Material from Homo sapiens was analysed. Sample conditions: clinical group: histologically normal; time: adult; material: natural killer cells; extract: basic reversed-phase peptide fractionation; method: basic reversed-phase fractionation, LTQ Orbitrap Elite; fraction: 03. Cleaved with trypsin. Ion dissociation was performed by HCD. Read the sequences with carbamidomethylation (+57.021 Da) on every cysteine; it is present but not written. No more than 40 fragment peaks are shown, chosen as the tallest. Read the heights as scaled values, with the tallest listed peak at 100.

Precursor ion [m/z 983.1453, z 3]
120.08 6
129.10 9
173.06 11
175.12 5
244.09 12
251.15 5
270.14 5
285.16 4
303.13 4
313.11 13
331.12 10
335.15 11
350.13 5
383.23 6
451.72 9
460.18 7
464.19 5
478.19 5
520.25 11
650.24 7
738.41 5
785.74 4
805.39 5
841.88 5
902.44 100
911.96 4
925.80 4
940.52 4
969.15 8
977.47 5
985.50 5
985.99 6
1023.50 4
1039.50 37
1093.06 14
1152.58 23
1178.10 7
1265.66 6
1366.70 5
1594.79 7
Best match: [Carbamyl]-EASFDGISKFEVNNTILHPEIVECR (prob. 99%)
Molecular formula: C128H199N35O43S
Calculated monoisotopic mass: 2946.4182 Da
Intensity explained: 89%
Organism: Homo sapiens
What each peak is:
F immonium	120.08
b1+	173.06
y1+	175.12
b2+	244.09
internal LH	251.15
a3+	303.13
b3-H2O+	313.11
b3+	331.12
y2+	335.15
internal SFD	350.13
y7++	451.72
b4-H2O+	460.18
y3+	464.19
b4+	478.19
y8++	520.25
b6+	650.24
y6+	805.39
b15++	841.88
y7+	902.44
y15++	911.96
y24+++	925.80
precursor-NH3+++	977.47
y16++	985.50
y16++ isotope	985.99
b18++	1023.50
y8+	1039.50
y18++	1093.06
y9+	1152.58
y20++	1178.10
y10+	1265.66
y11+	1366.70
y13+	1594.79